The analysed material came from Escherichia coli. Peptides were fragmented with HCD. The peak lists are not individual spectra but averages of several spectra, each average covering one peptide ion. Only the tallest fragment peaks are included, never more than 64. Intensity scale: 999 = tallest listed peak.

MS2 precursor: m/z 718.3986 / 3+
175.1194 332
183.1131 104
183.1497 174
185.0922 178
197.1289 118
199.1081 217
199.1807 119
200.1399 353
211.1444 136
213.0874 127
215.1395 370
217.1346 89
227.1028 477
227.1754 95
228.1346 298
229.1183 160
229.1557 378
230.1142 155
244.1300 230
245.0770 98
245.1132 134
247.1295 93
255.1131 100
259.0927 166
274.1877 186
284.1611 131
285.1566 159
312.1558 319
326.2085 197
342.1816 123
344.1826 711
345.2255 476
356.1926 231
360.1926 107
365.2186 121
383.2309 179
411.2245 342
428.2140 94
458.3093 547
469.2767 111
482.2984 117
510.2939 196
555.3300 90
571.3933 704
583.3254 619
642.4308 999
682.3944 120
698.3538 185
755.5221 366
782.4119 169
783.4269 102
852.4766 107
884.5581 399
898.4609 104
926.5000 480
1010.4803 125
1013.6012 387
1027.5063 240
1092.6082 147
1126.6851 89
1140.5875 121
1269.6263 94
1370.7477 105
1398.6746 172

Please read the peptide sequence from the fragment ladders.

The precursor ion at m/z 718.3986 carries charge 3+, so its neutral mass is 2152.174 Da.

y series (read from the C-terminus; start 19.018, water plus a proton):
y1 175.1194: +156.1016 = R
y2 274.1877: +99.0683 = V
y3 345.2255: +71.0378 = A
y4 458.3093: +113.0838 = L/I
y5 571.3933: +113.0840 = L/I
y6 642.4308: +71.0375 = A
y7 755.5221: +113.0913 = L/I
y8 884.5581: +129.0360 = E
y9 1013.6012: +129.0431 = E
y10 1126.6851: +113.0839 = L/I
y12 1370.7477: +244.0626 = possibly D + E
MH+ minus the last y ion: 782.43 = an unread stretch

b ladder (N-terminus first), start = proton (1.007):
b2 228.1346: +227.1273 = possibly A + R, or L/I + N, or Q + V
b3 285.1566: +57.0220 = G
b4 356.1926: +71.0360 = A
b5 469.2767: +113.0841 = L/I
b6 583.3254: +114.0487 = N
b(n) 898.4609: +315.1355 = possibly E + W
b(n) 1027.5063: +129.0454 = E
b(n) 1140.5875: +113.0812 = L/I
b(n) 1269.6263: +129.0388 = E
b(n) 1398.6746: +129.0483 = E

b 583.3254 plus y 1370.7477 differs from the neutral mass plus two protons by 200.12 = possibly L/I + S, or T + V
b 898.4609 plus y 1370.7477 differs from the neutral mass plus two protons by 115.02 = D

Combined: [227.1273]GALN[200.12]DELEELALLAVR. These steps give only the mass of each gap. Each L may be isoleucine.

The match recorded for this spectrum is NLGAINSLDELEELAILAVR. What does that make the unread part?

- NL: calculated 227.127, observed 227.1273
- SL: calculated 200.116, observed 200.12
The peptide's calculated mass is 2152.174 Da.

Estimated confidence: very strong
Peak assignments: y_1 = 175.1194 | y_2 = 274.1877 | y_3 = 345.2255 | y_4 = 458.3093 | y_5 = 571.3933 | y_6 = 642.4308 | y_7 = 755.5221 | y_8 = 884.5581 | y_9 = 1013.6012 | y_10 = 1126.6851 | y_12 = 1370.7477 | b_2 = 228.1346 | b_3 = 285.1566 | b_4 = 356.1926 | b_5 = 469.2767 | b_6 = 583.3254 | b_9 = 898.4609 | b_10 = 1027.5063 | b_11 = 1140.5875 | b_12 = 1269.6263 | b_13 = 1398.6746 | y_10-NH3 2+ = 555.3300 | y_17-NH3 2+ = 926.5000 | b_10-NH3 = 1010.4803 | a_2 = 200.1399 | internal IL-CO = 199.1807 | internal IL = 227.1754 | internal LD = 229.1183 | internal DE = 245.0770 | internal EE = 259.0927